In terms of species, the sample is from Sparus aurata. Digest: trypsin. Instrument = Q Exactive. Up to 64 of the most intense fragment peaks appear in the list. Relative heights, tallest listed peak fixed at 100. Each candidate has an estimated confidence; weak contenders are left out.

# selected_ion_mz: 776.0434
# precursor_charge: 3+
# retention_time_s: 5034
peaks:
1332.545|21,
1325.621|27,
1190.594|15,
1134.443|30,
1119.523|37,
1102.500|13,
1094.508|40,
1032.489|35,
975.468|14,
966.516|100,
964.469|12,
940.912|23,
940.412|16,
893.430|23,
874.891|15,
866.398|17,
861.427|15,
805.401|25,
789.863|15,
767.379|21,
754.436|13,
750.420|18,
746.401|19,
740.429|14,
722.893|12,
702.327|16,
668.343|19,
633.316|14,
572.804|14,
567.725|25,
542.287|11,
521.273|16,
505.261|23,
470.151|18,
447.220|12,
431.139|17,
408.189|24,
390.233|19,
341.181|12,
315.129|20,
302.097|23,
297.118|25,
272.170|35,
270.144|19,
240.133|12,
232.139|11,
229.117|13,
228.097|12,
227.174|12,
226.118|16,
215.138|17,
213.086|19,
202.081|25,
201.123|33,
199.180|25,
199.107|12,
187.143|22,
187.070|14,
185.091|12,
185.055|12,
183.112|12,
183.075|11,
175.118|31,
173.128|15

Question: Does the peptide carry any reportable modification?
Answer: No, there is none to report.

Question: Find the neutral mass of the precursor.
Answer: Using (m/z − 1.00728) × 3, the mass is 2325.108 Da.

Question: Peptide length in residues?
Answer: Residue count: 22.

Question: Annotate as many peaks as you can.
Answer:
390.233,y4
505.261,y5
633.316,y6
746.401,y7
861.427,y8
975.468,y9
1032.489,y10
1119.523,y11
202.081,b2
866.398,b8
1094.508,b10
1102.500,y11-NH3
185.055,b2-NH3

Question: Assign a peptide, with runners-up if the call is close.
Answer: SNPSHLTELDLSGNDLQDSGVK
ID confidence: almost certain
Alternatives: none in contention

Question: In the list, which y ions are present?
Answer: y4, y5, y6, y7, y8, y9, y10 and y11.

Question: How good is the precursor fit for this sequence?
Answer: The computed m/z is 776.0434; the error is therefore 0.0 ppm.

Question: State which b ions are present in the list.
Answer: b2, b8 and b10.

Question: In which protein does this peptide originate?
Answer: NACHT domain-containing protein (LOC115573887, A0A671TUL8), residues 739 to 760.